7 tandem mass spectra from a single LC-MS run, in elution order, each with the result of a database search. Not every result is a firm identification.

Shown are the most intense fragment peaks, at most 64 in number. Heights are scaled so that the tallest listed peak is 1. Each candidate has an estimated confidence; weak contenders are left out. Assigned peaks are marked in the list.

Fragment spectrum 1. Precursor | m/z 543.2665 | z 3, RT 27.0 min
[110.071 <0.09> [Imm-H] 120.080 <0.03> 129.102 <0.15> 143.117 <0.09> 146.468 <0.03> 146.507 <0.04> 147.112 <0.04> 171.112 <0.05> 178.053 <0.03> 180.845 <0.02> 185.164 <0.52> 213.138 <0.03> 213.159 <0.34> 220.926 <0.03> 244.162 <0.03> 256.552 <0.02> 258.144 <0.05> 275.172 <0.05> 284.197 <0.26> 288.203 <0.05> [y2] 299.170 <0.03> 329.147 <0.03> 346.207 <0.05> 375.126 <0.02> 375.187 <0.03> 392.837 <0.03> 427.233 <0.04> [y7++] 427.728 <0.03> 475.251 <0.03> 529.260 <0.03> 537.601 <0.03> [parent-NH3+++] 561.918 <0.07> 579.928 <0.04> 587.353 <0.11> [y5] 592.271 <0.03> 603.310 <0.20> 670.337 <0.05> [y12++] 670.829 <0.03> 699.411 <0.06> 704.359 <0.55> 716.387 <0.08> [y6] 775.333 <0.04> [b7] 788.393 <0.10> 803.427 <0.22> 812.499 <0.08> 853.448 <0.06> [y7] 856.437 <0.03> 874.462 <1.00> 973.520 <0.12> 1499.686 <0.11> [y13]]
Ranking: {"KC[Carbamidomethyl]GAETQHEGLELR": "90%"}
Mass error: -0.4 ppm
Share of listed intensity explained: 13%
Backbone bonds with an ion: 6 of 13
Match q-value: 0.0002
Protein's organism: Homo sapiens
Neutral mass: 1626.778 Da

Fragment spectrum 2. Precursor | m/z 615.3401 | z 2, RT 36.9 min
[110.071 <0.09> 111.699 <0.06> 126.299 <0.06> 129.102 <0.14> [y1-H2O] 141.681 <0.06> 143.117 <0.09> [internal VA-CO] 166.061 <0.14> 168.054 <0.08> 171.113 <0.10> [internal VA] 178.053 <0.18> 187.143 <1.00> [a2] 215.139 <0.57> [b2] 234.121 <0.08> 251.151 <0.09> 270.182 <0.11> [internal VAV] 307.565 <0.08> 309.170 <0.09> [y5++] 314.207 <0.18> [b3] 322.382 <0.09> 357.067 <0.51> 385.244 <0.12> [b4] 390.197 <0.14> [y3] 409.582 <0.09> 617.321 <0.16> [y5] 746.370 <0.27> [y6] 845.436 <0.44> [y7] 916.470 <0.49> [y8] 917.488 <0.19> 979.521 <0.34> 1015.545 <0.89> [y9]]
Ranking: {"TIVAVEVQDQK": "99%"}
Mass error: -0.5 ppm
Share of listed intensity explained: 69%
Backbone bonds with an ion: 6 of 10
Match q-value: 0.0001
Protein's organism: Homo sapiens
Neutral mass: 1228.666 Da

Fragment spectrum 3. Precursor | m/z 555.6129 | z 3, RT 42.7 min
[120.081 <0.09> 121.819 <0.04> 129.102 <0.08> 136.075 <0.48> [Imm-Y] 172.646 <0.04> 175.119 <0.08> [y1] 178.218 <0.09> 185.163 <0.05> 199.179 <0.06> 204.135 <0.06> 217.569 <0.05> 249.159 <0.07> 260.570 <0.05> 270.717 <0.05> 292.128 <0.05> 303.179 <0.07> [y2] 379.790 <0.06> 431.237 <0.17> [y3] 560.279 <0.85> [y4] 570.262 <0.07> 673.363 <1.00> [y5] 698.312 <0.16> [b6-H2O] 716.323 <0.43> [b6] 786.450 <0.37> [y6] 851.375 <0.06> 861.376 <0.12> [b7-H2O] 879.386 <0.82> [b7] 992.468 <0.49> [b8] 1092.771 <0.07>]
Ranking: {"EREEATYLLEQQR": "99%"}
Mass error: +0.2 ppm
Share of listed intensity explained: 83%
Backbone bonds with an ion: 7 of 12
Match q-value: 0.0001
Protein's organism: Homo sapiens
Neutral mass: 1663.817 Da

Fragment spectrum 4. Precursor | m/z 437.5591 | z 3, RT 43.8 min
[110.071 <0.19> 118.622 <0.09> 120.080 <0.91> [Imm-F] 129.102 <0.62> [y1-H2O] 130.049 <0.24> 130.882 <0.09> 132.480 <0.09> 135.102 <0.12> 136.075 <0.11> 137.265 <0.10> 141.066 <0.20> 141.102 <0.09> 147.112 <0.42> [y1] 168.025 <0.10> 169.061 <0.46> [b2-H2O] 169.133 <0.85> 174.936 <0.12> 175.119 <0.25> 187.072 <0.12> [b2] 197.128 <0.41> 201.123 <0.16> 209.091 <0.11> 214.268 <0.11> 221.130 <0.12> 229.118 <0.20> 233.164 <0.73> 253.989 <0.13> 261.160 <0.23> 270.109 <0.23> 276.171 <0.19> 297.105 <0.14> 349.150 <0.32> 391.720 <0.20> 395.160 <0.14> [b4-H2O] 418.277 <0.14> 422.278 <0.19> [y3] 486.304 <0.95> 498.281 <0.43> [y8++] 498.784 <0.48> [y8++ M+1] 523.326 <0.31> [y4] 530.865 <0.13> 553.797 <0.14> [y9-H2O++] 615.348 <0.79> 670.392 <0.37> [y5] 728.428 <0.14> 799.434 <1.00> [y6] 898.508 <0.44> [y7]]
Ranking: {"EGEPVEFTFKK": "99%"}
Mass error: +0.0 ppm
Share of listed intensity explained: 43%
Backbone bonds with an ion: 8 of 10
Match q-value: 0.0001
Protein's organism: Homo sapiens
Neutral mass: 1309.655 Da

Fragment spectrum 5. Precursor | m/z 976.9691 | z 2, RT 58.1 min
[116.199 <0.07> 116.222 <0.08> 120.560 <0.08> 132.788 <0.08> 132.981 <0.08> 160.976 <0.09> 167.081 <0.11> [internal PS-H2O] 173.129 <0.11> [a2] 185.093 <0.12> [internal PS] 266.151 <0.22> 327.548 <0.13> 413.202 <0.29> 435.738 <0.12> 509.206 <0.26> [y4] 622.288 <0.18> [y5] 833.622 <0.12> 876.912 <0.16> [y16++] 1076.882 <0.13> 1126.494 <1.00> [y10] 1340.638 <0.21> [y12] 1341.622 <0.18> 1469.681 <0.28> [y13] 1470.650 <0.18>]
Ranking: {"SLPSVETLGC[Carbamidomethyl]TSVIC[Carbamidomethyl]SDK": "90%"}
Mass error: +0.3 ppm
Share of listed intensity explained: 57%
Backbone bonds with an ion: 6 of 17
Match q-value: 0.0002
Neutral mass: 1951.924 Da

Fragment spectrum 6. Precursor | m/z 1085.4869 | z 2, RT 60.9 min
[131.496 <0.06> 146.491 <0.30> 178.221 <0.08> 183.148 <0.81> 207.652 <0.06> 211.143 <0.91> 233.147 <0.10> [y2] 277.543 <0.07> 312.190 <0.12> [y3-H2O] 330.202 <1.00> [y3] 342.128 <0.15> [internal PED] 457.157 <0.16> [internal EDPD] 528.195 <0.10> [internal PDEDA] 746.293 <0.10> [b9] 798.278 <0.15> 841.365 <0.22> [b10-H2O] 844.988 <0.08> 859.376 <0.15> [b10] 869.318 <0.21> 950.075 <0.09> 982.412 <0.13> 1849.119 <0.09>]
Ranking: {"ATGEGGASDLPEDPDEDAIPIT": "60%", "something unlisted": "40%"}
Neutral mass: 2168.959 Da

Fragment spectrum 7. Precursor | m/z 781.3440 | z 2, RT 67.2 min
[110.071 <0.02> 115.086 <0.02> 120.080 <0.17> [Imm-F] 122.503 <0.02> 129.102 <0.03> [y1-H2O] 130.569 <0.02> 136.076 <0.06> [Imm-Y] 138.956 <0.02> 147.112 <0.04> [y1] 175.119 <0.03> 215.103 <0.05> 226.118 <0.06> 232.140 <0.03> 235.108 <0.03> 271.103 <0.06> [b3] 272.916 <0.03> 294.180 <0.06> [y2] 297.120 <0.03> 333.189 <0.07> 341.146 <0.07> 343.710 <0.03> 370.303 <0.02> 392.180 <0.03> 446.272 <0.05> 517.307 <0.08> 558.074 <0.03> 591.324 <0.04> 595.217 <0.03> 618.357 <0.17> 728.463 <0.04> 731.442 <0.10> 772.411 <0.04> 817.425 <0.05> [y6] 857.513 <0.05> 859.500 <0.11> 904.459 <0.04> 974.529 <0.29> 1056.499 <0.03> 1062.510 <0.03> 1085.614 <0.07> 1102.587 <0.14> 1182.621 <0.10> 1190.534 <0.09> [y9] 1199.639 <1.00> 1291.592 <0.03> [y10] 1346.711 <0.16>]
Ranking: {"[Acetyl]-GNGTEEDYNFVFK": "90%"}
Mass error: +0.1 ppm
Share of listed intensity explained: 16%
Backbone bonds with an ion: 5 of 12
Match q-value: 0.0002
Protein's organism: Homo sapiens
Neutral mass: 1560.673 Da

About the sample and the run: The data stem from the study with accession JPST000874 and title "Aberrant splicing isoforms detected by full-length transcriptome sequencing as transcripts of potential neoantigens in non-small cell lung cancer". organism=Homo sapiens. Recorded for this sample: material: cultured cells; health: non-small cell lung cancer; strain: VMRC-LCD; extract: tryptic peptides, SCX-StageTip fractionated. Peptides were produced with trypsin as the protease. Acquisition was done on Orbitrap Fusion Lumos.